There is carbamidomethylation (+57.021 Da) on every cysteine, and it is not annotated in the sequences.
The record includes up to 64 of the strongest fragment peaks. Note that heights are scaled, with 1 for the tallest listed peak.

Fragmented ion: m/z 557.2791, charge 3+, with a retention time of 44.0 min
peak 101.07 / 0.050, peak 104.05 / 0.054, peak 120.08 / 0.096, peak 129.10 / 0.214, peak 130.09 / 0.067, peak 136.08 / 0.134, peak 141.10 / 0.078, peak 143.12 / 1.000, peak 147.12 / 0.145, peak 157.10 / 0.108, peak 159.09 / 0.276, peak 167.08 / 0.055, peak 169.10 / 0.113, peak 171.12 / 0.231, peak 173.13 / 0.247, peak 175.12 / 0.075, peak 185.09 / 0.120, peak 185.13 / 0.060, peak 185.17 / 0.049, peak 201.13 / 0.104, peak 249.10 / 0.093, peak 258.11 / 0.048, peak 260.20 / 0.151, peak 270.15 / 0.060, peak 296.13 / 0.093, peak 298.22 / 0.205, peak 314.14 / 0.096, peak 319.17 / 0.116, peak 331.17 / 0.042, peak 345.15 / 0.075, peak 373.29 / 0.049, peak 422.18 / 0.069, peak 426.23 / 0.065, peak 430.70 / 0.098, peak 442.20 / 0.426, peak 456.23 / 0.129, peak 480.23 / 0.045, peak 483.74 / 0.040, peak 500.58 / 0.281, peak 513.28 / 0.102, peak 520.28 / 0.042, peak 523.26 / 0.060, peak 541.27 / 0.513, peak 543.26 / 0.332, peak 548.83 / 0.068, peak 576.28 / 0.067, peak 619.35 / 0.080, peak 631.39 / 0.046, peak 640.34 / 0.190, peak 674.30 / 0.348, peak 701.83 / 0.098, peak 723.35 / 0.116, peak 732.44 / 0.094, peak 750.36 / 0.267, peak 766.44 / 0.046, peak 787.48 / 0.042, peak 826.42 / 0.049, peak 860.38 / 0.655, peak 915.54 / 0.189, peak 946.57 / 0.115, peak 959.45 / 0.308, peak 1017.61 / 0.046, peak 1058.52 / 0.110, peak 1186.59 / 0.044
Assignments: 147.12: y1; 319.17: y3; 456.23: y4; 543.26: y5; 674.30: y6; 860.38: y7; 430.70: y7^2; 959.45: y8; 480.23: y8^2; 1058.52: y9; 1186.59: y10; 701.83: y12^2; 750.36: y13^2; 500.58: y13^3; 171.12: b2; 129.10: y1-H2O; 130.09: y1-NH3; 422.18: y7-NH3^2; 143.12: a2; 157.10: internal PS-CO; 167.08: internal PS-H2O; 185.09: internal PS; 258.11: internal EQ; 296.13: internal PSE-H2O; 314.14: internal PSE; 345.15: internal SEQ; 442.20: internal PSEQ; 541.27: internal PSEQV; 640.34: internal PSEQVV; 101.07: immonium Q; 104.05: immonium M; 159.09: immonium W
Top candidate: GLPSEQVVWMSHGDK (99%)
Modified residues: none
Mass error: +13.4 ppm
Share of listed intensity explained: 70%
Bond coverage: 11 of 14
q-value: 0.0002
Neutral mass: 1668.815 Da
Residues the ladder does not order: G1-L2, S4-E5, G13-D14

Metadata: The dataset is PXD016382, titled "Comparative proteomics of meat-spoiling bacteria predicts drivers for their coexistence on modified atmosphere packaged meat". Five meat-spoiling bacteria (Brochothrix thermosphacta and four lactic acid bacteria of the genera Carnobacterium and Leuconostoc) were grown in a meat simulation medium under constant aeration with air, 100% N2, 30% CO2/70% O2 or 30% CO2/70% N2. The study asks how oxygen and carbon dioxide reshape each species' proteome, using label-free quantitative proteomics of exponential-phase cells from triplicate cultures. Sample conditions: material: bacterial cells; medium: meat simulation medium; time: exponential growth phase. Digested with trypsin. Precursors were fragmented using HCD; instrument: Q Exactive HF-X.